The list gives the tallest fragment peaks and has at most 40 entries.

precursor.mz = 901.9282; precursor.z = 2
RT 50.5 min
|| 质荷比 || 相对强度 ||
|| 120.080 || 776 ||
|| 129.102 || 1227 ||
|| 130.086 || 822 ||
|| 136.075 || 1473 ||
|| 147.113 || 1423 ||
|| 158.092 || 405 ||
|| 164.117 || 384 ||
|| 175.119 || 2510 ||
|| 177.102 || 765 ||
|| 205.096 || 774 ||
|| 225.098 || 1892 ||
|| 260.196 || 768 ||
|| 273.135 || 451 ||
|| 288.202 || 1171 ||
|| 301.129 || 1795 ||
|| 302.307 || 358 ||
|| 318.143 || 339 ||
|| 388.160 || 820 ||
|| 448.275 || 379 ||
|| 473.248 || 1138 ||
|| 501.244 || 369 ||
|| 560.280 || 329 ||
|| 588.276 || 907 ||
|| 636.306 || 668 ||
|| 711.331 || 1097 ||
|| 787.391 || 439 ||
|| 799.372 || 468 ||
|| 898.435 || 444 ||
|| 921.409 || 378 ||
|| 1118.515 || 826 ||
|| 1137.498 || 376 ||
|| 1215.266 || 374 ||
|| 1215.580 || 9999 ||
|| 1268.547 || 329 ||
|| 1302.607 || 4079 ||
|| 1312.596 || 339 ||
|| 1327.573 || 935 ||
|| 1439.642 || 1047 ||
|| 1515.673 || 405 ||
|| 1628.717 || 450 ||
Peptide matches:
  VTYHSPGYVYGQFER [99%]
Calculated monoisotopic mass: 1801.8424 Da
Backbone bonds with an ion: 8 of 14
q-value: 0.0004
Observed mass: 1801.842 Da
Peaks accounted for: 1215.580: y10+; 1302.607: y11+; 175.119: y1+; 225.098: internal HS; 301.129: internal YH; 136.075: immonium Y; 473.248: a4+; 711.331: y12-H2O++; 1439.642: y12+; 588.276: b5+; 1118.515: y9+; 388.160: internal YHS; 120.080: immonium F; 636.306: y5+; 799.372: y6+; 273.135: internal YH-CO; 1628.717: b14+; 898.435: y7+; 158.092: y1-NH3+; 501.244: b4+; 318.143: internal PGY; 560.280: a5+

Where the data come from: The sample was sourced from Mus musculus. Sample conditions: material: prostate; treatment: untreated; time: 8 weeks. Peptides were generated by digestion with trypsin. Fragmentation by HCD; spectra measured on Q Exactive.